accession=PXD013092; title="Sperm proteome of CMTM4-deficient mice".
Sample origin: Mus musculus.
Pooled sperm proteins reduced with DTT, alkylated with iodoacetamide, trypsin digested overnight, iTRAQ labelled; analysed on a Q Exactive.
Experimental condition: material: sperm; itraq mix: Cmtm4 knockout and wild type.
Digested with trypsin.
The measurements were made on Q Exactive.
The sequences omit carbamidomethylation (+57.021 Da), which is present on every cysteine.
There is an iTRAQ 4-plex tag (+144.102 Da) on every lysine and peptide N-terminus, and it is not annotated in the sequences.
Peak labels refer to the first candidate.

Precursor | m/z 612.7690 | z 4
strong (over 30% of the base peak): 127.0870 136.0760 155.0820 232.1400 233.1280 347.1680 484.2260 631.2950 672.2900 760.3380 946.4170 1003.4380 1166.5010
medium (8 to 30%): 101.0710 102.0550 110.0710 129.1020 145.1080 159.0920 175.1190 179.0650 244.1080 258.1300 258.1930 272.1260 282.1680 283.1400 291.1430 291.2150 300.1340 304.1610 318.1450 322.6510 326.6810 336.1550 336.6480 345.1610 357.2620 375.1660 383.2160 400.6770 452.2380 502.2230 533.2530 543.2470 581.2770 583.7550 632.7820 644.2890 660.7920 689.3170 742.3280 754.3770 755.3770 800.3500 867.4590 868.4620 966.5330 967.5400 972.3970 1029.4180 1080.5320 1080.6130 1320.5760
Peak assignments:
101.0710	Q immonium
102.0550	E immonium
110.0710	H immonium
127.0870	int. GP-CO
136.0760	Y immonium
145.1080	whole tag
155.0820	int. GP
159.0920	W immonium
175.1190	y1
232.1400	y2
244.1080	int. GW
272.1260	b3++
282.1680	b1
318.1450	int. GPY
336.6480	b4++
347.1680	y3
375.1660	int. GPYG
383.2160	b2
400.6770	b5++
484.2260	y4
502.2230	y8++
543.2470	b3
583.7550	y9++
631.2950	y5
632.7820	b11-H2O++
660.7920	y11++
672.2900	b4
742.3280	y6-H2O
760.3380	y6
800.3500	b5
946.4170	y7
972.3970	b7
1003.4380	y8
1029.4180	b8
1166.5010	y9
1320.5760	y11
Match: HTCEQGDGVGPYGWEFHDGR
Chance of being right: 99%
Modifications: only the fixed ones
Calculated monoisotopic mass: 2447.0471 Da
Precursor mass error: -0.1 ppm
Backbone bonds with an ion: 17 of 19
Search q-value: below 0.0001
Residues the ladder does not order: G6-D7, G10-P11